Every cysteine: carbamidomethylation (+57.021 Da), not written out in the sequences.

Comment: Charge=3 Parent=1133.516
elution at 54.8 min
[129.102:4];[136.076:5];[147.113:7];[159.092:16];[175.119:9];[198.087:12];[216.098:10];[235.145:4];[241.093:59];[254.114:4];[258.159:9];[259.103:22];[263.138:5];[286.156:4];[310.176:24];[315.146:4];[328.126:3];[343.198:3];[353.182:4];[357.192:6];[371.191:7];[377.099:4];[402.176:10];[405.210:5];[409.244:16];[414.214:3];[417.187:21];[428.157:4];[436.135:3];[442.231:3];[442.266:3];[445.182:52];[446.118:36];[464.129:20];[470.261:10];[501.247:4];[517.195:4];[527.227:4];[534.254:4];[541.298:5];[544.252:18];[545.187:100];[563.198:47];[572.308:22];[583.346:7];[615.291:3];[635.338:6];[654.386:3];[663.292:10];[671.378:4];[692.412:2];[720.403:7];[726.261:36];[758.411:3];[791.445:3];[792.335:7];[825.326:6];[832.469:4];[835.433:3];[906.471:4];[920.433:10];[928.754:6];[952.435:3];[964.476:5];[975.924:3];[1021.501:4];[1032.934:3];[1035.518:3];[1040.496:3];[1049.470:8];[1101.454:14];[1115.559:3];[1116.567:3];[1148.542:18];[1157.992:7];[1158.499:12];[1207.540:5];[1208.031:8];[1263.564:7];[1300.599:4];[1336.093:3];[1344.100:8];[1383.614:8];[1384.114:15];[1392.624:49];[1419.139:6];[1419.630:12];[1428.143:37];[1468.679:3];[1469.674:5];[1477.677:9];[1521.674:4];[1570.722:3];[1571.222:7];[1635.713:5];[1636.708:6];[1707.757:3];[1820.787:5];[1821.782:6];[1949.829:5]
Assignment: (+43.01)-SQWVAPSSVVLHDEGQNEEDVEKEEETER
Match confidence: 99%
PTMs: carbamylation on the N-terminus
Chemical formula: C141H216N40O58
Calculated mass: 3397.5182 Da
Backbone bonds with an ion: 24 of 28
Protein match: Exosome complex exonuclease RRP44 (DIS3, Q9Y2L1)
Location: 300-328
Taxon: Homo sapiens
Residues whose order the peaks leave open: S1-Q2, S8-V9, G15-Q16, T27-E28
Labelled peaks:
- immonium W, 159.092
- y1, 175.119
- b2-H2O, 241.093
- b2, 259.103
- y2-H2O, 286.156
- internal QW, 315.146
- internal WVA, 357.192
- internal PSSV, 371.191
- y3, 405.210
- internal QWV, 414.214
- a3, 417.187
- b3-NH3, 428.157
- b3, 445.182
- internal PSSVV, 470.261
- b4-NH3, 527.227
- y4, 534.254
- b4, 544.252
- internal PSSVVL, 583.346
- b5, 615.291
- y5, 663.292
- y6, 792.335
- y7, 920.433
- y17(2+), 1032.934
- y8, 1049.470
- y18(2+), 1101.454
- y9, 1148.542
- y19(2+), 1157.992
- y19(2+) isotope, 1158.499
- y20(2+), 1207.540
- y20(2+) isotope, 1208.031
- y10, 1263.564
- y22(2+), 1300.599
- y23(2+), 1344.100
- y24-H2O(2+), 1383.614
- y24-NH3(2+), 1384.114
- y11, 1392.624
- y25-H2O(2+), 1419.139
- y25-NH3(2+), 1419.630
- y25(2+), 1428.143
- y26-H2O(2+), 1468.679
- y26(2+), 1477.677
- y12, 1521.674
- y27(2+), 1570.722
- y27(2+) isotope, 1571.222
- y13, 1635.713
- y13 isotope, 1636.708
- y15, 1820.787
- y15 isotope, 1821.782
- y16, 1949.829

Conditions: Source organism: Homo sapiens. Recorded for this sample: clinical group: histologically normal; time: adult; material: CD4+ T cells; extract: basic reversed-phase peptide fractionation; method: basic reversed-phase fractionation, LTQ Orbitrap Elite; fraction: 15. The digest was prepared with trypsin. Acquired with HCD fragmentation.